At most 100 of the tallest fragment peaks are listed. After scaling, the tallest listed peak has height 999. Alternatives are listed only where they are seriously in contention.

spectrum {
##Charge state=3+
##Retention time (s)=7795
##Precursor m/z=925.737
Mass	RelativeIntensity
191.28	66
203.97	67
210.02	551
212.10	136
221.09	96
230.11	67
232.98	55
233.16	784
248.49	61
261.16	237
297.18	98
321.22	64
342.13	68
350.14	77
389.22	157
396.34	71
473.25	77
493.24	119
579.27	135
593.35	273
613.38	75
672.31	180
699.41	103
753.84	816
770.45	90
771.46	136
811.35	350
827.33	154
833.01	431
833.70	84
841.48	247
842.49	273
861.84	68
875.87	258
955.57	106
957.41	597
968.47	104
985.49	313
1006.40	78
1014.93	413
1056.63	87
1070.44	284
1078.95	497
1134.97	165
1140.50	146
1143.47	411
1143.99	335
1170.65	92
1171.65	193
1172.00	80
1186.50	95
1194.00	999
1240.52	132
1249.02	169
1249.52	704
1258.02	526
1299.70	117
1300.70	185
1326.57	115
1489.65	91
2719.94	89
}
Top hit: FLQTEQDYEDYWGDNYDVYRR 99%
Modified residues: none; Calculated monoisotopic mass: 2774.1885 Da; Backbone bonds with an ion: 13 of 20
Labelled peaks: {"1194.00": "y18++", "753.84": "y11++", "233.16": "a2", "1249.52": "y19-NH3++", "957.41": "y14++", "1258.02": "y19++", "1078.95": "y16++", "1014.93": "y15++", "1143.47": "y17++", "811.35": "y12++", "985.49": "y7", "1070.44": "y16-NH3++", "593.35": "y4", "875.87": "y13++", "261.16": "b2", "672.31": "y10++", "1249.02": "y19-H2O++", "1134.97": "y17-NH3++", "389.22": "b3", "1140.50": "y9-NH3", "212.10": "QT-H2O internal", "579.27": "y9++", "493.24": "y7++", "1326.57": "y10-NH3", "968.47": "y7-NH3", "297.18": "y4++", "1489.65": "y11-NH3", "1006.40": "y15-NH3++", "473.25": "b4-NH3", "230.11": "QT internal"}
Probable second peptide in the scan: YGESLEDTIAASGPAVLR (2+), giving b2 221.09, b3 350.14, y7 699.41, y8 770.45, y9 841.48, y12 1170.65, y13 1299.70

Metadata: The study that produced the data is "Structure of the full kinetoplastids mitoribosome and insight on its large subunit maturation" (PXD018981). Species in the dataset: Leishmania tarentolae and Trypanosoma cruzi cruzi. For digestion, trypsin was used. Measurements were performed with Q Exactive as the instrument.